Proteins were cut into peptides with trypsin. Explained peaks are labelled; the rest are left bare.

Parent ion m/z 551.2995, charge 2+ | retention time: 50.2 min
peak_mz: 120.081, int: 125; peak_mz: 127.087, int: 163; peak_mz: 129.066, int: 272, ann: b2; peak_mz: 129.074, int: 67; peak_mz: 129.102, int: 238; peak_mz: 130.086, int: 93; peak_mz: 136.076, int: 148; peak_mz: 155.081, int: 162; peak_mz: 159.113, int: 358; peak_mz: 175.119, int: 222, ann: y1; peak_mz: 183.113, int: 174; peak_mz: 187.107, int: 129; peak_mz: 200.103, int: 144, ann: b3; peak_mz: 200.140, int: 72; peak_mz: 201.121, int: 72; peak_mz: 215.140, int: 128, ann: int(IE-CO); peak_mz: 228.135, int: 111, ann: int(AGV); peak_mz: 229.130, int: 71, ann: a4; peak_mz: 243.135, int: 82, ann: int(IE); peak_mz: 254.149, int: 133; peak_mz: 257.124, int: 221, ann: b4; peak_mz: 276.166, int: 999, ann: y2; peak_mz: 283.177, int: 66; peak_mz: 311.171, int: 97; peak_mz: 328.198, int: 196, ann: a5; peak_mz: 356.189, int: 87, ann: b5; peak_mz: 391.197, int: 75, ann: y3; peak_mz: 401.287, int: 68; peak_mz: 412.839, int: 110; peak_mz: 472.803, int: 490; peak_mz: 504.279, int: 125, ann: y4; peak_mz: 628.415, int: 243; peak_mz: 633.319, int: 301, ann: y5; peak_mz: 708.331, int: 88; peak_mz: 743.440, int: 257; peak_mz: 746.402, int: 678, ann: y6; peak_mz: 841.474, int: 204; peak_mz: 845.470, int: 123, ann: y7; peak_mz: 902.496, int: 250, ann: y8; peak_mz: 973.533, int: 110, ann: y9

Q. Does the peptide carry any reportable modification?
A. Modifications to report: none.

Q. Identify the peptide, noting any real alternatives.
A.
  GAAGVIELDTR - 99%

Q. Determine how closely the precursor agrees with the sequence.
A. Error +1.7 ppm vs. calculated m/z 551.2986.

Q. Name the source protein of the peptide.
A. DUF4062 domain-containing protein (PTSG_12986, F2UPD7, Salpingoeca rosetta), residues 1259 to 1269.